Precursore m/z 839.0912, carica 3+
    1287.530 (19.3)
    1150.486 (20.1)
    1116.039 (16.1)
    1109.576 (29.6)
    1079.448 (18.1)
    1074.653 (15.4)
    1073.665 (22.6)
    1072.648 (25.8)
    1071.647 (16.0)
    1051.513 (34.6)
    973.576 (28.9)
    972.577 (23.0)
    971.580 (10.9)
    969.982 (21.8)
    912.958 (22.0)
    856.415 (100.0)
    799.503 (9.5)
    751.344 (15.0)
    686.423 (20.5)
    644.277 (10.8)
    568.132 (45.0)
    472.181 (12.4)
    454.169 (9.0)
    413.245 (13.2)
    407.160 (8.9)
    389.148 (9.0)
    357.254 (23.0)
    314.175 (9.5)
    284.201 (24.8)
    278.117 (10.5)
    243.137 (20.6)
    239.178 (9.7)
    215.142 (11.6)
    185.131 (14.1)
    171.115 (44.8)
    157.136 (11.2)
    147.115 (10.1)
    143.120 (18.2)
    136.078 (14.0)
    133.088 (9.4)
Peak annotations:
1079.448  y10+
1150.486  y11+
644.277  y12++
751.344  y14++
856.415  y16++
912.958  y17++
969.982  y18++
1051.513  y19++
1116.039  y20++
171.115  b2+
284.201  b3+
413.245  b4+
143.120  a2+
157.136  internal AL-CO
185.131  internal AL
215.142  internal IT
243.137  internal LE
278.117  internal YN
314.175  internal ALE
389.148  internal EYN-H2O
407.160  internal EYN
136.078  Y immonium
Proposed peptide: VALEYNLPITLHAGEC[Carbamidomethyl]GC[Carbamidomethyl]AGNVR picked at isotope +1
P(correct): 90%
Alternatives: none found
Modified residues: carbamidomethylation on C16 and carbamidomethylation on C18
Elemental formula: C107H172N32O34S2
Calculated mass: 2513.2155 Da
Residues whose order the peaks leave open: V1-A2, P8-I9, T10-L11, G14-R23

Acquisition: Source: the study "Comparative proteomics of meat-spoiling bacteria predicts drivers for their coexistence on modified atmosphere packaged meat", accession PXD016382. Experimental condition: material: bacterial cells; medium: meat simulation medium; time: exponential growth phase. The digest was prepared with trypsin. Which instrument and fragmentation? Q Exactive HF-X and HCD.